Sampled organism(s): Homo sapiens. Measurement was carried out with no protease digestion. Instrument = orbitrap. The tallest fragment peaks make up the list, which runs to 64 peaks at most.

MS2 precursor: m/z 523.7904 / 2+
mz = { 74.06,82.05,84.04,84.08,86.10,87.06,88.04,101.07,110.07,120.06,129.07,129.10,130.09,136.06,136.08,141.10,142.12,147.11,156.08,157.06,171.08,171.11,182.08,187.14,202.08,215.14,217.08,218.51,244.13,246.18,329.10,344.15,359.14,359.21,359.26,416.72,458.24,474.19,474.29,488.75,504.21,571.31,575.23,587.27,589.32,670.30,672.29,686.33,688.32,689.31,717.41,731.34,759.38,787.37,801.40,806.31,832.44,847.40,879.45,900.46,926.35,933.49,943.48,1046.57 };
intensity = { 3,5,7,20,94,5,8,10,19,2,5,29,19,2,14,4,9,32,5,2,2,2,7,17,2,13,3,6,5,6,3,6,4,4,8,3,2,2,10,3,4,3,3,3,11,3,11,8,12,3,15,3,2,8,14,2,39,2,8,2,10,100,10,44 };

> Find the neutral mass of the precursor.
1045.566 Da, the result of (m/z minus 1.00728) times 2.

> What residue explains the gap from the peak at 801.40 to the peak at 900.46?
The spacing comes out at 99.06. That corresponds to valine (V), residue mass 99.07.

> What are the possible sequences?
ITDKDDLVK
Confidence: confident

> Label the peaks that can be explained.
147.11 -> y1, 246.18 -> y2, 359.26 -> y3, 474.29 -> y4, 589.32 -> y5, 717.41 -> y6, 359.21 -> y6^2, 832.44 -> y7, 416.72 -> y7^2, 933.49 -> y8, 215.14 -> b2, 688.32 -> b6, 801.40 -> b7, 900.46 -> b8, 129.10 -> y1-H2O, 130.09 -> y1-NH3, 571.31 -> y5-H2O, 458.24 -> y8-H2O^2, 670.30 -> b6-H2O, 187.14 -> a2, 1046.57 -> parent, 217.08 -> internal-TD, 244.13 -> internal-DK, 344.15 -> internal-DDL, 74.06 -> immonium T, 84.08 -> immonium K-NH3, 86.10 -> immonium L/I, 88.04 -> immonium D